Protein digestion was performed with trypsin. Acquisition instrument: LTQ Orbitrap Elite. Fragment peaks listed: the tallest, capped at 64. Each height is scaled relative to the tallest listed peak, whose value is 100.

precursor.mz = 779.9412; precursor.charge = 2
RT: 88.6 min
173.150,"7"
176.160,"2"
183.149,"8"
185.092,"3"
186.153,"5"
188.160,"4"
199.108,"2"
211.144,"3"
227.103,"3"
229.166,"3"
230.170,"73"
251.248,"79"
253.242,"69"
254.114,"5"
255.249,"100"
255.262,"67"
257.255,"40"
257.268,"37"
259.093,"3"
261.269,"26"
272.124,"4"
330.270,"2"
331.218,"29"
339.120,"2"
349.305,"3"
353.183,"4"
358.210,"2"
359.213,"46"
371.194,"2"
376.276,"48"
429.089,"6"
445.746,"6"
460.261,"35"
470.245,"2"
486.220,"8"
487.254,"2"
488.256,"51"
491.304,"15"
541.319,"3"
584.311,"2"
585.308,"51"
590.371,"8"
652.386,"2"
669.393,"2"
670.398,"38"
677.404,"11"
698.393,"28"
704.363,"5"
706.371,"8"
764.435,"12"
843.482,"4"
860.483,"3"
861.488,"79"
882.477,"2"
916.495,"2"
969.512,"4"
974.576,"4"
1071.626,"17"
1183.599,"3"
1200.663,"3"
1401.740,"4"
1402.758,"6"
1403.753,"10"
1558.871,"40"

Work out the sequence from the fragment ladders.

At charge 2+, a precursor m/z of 779.9412 gives a neutral mass of 1557.868 Da.

Here is the y series, read from the C-terminus and starting from water plus a proton (19.018):
y1 376.276: +357.258 = K(+229.16)
y2 491.304: +115.028 = D
y3 590.371: +99.067 = V
y4 677.404: +87.033 = S
y5 764.435: +87.031 = S
y6 861.488: +97.053 = P
y7 974.576: +113.088 = L/I
y8 1071.626: +97.050 = P
y9 1200.663: +129.037 = E
Step from the last y ion to MH+: 358.21 = E with the terminal +229.16

b-ion series, N-terminus onward, starting at 1.007 (a proton):
b1 359.213: +358.206 = E with the terminal +229.16
b2 488.256: +129.043 = E
b3 585.308: +97.052 = P
b4 698.393: +113.085 = L/I
b6 882.477: +184.084 = a gap that may be P + S (this step gives no order)
b7 969.512: +87.035 = S
b9 1183.599: +214.087 = a gap that may be D + V (this step gives no order)
Delta (MH+ - H2O - last b): 357.27 = K(+229.16)

The matched sequence, [TMT6plex]-EEPIPSSVDK[TMT6plex], has a theoretical mass of 1557.866 Da. The ladders do not distinguish L from I.

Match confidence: secure, 99%
Fragment ions: 861.488 y(6), 230.170 whole tag, 585.308 b(3), 488.256 b(2), 376.276 y(1), 359.213 b(1), 1558.871 prec, 670.398 a(4), 460.261 a(2), 331.218 a(1), 698.393 b(4), 1071.626 y(8), 491.304 y(2), 764.435 y(5), 677.404 y(4), 590.371 y(3), 486.220 internal-PSSVD, 254.114 internal-PSS-18, 974.576 y(7), 843.482 y(6)-18, 969.512 b(7), 272.124 internal-PSS, 1183.599 b(9), 1200.663 y(9), 882.477 b(6), 470.245 b(2)-18, 371.194 internal-PSSV